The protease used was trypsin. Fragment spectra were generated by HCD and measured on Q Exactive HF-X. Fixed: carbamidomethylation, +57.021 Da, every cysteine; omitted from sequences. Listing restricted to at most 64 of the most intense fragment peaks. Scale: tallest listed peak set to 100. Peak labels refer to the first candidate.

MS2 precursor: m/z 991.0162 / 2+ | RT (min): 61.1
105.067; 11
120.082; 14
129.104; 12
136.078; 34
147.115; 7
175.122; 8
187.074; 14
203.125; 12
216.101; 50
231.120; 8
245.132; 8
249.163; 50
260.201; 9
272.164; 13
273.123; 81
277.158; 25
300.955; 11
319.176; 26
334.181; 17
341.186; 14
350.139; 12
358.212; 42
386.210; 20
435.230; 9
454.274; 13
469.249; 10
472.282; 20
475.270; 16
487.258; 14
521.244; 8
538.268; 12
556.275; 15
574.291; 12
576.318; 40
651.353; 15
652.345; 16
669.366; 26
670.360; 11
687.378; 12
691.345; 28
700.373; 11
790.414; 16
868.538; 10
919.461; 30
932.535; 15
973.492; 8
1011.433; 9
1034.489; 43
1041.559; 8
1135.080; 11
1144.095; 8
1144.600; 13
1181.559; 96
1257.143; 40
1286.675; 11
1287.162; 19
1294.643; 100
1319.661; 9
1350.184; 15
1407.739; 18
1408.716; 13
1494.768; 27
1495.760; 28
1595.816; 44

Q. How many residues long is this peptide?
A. It contains 19 residues.

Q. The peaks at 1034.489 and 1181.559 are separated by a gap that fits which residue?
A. For a gap of 147.070, the match is phenylalanine (F), with residue mass 147.068.

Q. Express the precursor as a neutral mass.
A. The m/z less the proton mass (1.00728), all multiplied by 2, is 1980.018 Da.

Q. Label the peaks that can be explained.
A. 175.122 = y1, 319.176 = y3, 475.270 = y5, 576.318 = y6, 691.345 = y7, 790.414 = y8, 919.461 = y9, 1034.489 = y10, 1181.559 = y11, 1294.643 = y12, 1407.739 = y13, 1494.768 = y14, 1595.816 = y15, 216.101 = b2, 273.123 = b3, 386.210 = b4, 487.258 = b5, 574.291 = b6, 687.378 = b7, 469.249 = b5-H2O, 556.275 = b6-H2O, 669.366 = b7-H2O, 358.212 = a4, 272.164 = GIT internal, 120.082 = imm. F, 1495.760 = y14 iso1

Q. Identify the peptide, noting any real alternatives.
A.
1) SQGITSIIFDEVDTGVSGR - high, 99%

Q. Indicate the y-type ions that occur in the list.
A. y1, y3, y5, y6, y7, y8, y9, y10, y11, y12, y13, y14 and y15.

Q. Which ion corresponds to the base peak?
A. The peak at m/z 1294.643 belongs to y12, i.e. the last 12 residues (IFDEVDTGVSGR), charge 1+.

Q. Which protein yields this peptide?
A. DNA repair protein RecN (recN, A0AAW9JNX6, Carnobacterium maltaromaticum), residues 457 to 475.